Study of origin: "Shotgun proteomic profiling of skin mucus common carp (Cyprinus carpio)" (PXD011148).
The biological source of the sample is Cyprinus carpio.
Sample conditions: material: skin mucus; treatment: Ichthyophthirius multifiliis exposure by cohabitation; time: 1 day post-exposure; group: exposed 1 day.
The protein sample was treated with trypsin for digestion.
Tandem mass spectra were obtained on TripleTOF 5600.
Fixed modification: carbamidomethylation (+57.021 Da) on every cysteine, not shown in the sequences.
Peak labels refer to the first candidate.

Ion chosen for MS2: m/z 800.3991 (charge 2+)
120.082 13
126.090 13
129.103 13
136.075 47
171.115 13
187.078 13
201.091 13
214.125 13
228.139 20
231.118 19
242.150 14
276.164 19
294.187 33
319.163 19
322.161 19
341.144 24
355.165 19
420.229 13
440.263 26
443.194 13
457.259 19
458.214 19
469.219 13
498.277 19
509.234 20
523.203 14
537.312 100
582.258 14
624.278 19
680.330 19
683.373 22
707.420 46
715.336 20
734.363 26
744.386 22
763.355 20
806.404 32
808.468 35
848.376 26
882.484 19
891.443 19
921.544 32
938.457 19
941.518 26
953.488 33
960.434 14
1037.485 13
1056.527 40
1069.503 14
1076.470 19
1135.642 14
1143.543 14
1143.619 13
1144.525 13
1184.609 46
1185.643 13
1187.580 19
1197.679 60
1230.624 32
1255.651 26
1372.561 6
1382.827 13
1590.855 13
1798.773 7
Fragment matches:
- 294.187: y2 +FK
- 715.336: y5 +EEY
- 1056.527: y8 +DII
- 1184.609: y9 +K
- 1255.651: y10 +A
- 1143.543: b10
- 129.103: y1-18
- 120.082: imm F
- 136.075: imm Y
Putative peptide: ESQAKDIIEEYFK, 99%
Modifications: none
Monoisotopic mass: 1598.7828 Da
Precursor error: +0.5 ppm
Share of listed intensity explained: 18%
Stretches of unproven order: E1-Q3, D6-I8, F12-K13